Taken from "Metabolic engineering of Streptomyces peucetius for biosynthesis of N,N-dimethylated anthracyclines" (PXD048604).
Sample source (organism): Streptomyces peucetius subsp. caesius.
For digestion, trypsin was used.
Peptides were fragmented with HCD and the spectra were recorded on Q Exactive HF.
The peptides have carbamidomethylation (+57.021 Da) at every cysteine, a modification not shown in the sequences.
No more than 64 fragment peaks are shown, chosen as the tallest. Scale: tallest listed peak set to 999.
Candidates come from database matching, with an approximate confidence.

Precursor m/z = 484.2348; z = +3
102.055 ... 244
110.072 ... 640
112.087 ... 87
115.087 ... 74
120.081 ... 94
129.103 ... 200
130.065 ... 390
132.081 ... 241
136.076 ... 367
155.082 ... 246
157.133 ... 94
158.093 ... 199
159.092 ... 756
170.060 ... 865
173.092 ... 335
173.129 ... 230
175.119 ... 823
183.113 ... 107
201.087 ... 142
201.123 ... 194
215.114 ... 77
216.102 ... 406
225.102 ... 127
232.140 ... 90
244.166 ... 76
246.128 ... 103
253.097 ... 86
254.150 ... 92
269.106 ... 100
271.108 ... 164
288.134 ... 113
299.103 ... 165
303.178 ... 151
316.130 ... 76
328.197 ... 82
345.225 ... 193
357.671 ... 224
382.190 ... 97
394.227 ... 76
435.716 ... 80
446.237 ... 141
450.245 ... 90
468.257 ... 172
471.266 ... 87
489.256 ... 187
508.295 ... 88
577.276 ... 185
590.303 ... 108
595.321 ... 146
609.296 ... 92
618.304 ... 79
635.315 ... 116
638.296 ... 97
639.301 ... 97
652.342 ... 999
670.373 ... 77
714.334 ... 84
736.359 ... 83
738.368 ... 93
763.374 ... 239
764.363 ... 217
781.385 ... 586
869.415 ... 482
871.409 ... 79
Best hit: AELMHPYYAAER
Confidence in the match: 90%
PTMs: none
Formula: C65H95N17O19S
Mass error: +7.9 ppm
Bond coverage: 5 of 11
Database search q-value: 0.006
Measured neutral mass: 1449.683 Da
Order not shown by the fragments: A1-E2, L3-H5, P6-Y7, A9-E11
What each peak is:
  102.06 imm(E)
  110.07 imm(H)
  112.09 imm(R-NH3)
  136.08 imm(Y)
  158.09 y1-NH3
  173.09 a2
  175.12 y1
  201.09 b2
  382.19 int. LMH
  446.24 y4
  609.30 y5
  869.42 y7